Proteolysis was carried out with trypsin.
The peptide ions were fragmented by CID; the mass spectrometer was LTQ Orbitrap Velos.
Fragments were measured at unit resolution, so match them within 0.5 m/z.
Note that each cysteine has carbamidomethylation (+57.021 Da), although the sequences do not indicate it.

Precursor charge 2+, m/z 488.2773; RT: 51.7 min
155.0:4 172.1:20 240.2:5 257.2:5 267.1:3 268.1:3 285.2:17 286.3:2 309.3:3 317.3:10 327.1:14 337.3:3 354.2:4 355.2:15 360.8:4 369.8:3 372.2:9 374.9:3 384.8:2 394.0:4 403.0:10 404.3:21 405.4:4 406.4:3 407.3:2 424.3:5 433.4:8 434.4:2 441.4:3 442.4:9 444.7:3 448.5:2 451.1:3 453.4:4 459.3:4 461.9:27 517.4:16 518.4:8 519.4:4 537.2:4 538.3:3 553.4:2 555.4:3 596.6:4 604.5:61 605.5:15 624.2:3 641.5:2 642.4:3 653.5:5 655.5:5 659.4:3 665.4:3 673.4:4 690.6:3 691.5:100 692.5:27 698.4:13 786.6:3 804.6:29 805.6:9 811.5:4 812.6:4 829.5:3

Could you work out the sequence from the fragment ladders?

The precursor at m/z 488.2773 with charge 2+ has a neutral mass of 974.540 Da.

y fragments, read from the C-terminus, starting with one water and one proton (19.018):
y? 317.3: +298.3 = residues not identified by this step
y? 404.3: +87.0 = S
y? 517.4: +113.1 = L/I
y? 604.5: +87.1 = S
y? 691.5: +87.0 = S
y? 804.6: +113.1 = L/I
How far from the last y ion to MH+? 170.9 = a gap that could be G + N

Stepping through the b ions from the N-terminus, beginning from a proton (1.007):
b2 172.1: +171.1 = a gap that could be G + N
b3 285.2: +113.1 = L/I
b4 372.2: +87.0 = S
b5 459.3: +87.1 = S
b7 659.4: +200.1 = a gap that could be A + E, or L/I + S, or T + V
b9 829.5: +170.1 = a gap that could be A + V, or G + L/I
Taking water and the last b ion from MH+ leaves 128.0 = K/Q

These steps get as far as (171.1 Da)LSSLS(170.1 Da)(K/Q), leaving the gaps open. L = Leu or Ile.

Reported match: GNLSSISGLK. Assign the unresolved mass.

Gap 171.1 -> GN (171.064)
Gap 170.1 -> GL (170.106)
Peptide mass: 974.540 Da (calculated).

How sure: high, 99%
Annotation: 155.0 b(2)-NH3+, 172.1 b(2)+, 257.2 a(3)+, 268.1 b(3)-NH3+, 285.2 b(3)+, 317.3 y(3)+, 354.2 b(4)-H2O+, 355.2 b(4)-NH3+, 372.2 b(4)+, 403.0 y(8)++, 404.3 y(4)+, 405.4 y(4)+ M+1, 441.4 b(5)-H2O+, 459.3 b(5)+, 517.4 y(5)+, 555.4 b(6)-NH3+, 604.5 y(6)+, 605.5 y(6)+ M+1, 641.5 b(7)-H2O+, 642.4 b(7)-NH3+, 659.4 b(7)+, 673.4 y(7)-H2O+, 691.5 y(7)+, 692.5 y(7)+ M+1, 698.4 b(8)-H2O+, 804.6 y(8)+, 805.6 y(8)+ M+1, 811.5 b(9)-H2O+, 829.5 b(9)+